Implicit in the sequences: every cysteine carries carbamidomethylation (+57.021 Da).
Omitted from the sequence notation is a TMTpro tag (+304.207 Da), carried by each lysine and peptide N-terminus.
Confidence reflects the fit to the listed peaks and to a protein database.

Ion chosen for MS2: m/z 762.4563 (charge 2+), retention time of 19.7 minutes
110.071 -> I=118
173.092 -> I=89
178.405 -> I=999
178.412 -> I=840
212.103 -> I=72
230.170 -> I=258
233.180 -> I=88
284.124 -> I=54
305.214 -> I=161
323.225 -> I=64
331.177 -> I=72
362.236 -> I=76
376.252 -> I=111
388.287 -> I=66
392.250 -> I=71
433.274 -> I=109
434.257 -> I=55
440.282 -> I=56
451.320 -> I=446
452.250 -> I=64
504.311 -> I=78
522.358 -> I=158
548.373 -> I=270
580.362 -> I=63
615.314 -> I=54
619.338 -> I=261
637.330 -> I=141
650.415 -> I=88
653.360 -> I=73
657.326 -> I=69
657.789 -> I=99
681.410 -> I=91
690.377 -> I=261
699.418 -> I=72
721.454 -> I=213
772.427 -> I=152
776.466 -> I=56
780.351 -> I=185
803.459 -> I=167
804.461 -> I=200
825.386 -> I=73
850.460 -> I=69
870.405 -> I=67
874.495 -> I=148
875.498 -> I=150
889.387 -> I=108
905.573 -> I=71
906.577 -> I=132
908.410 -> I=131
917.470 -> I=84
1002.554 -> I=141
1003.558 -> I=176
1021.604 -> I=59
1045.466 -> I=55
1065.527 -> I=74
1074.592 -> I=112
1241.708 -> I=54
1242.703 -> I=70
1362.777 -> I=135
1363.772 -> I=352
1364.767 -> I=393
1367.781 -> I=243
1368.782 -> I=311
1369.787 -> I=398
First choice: GAADAIAQAK
Match probability: 0.99
Other contenders: none
PTMs: only the fixed ones
Elemental formula: C54[13C]14H116N14[15N]4O20
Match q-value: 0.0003
Organism: Homo sapiens
Neutral mass: 1522.898 Da
Residues the ladder does not order: none
Annotation: 451.320 y1, 690.377 b5, 619.338 b4, 721.454 y4, 1003.558 b8 isotope, 803.459 b6, 305.214 tag ion, 522.358 y2, 875.498 b7 isotope, 874.495 b7, 1002.554 b8, 433.274 b2, 650.415 y3, 504.311 b3, 362.236 b1, 905.573 y6

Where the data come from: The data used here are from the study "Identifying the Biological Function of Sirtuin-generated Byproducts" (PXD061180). The material is from Homo sapiens. Sample conditions: strain: HCT116; material: cell lysate; extract: soluble fraction after 48-58 °C heat gradient; multiplexed treatments: water control, O-acetyl-ADP-ribose, ADP-ribose, nicotinamide, NAD, AMP (1 mM each). Protease used: trypsin. The spectra come from Orbitrap Fusion Lumos, and fragmentation was by HCD.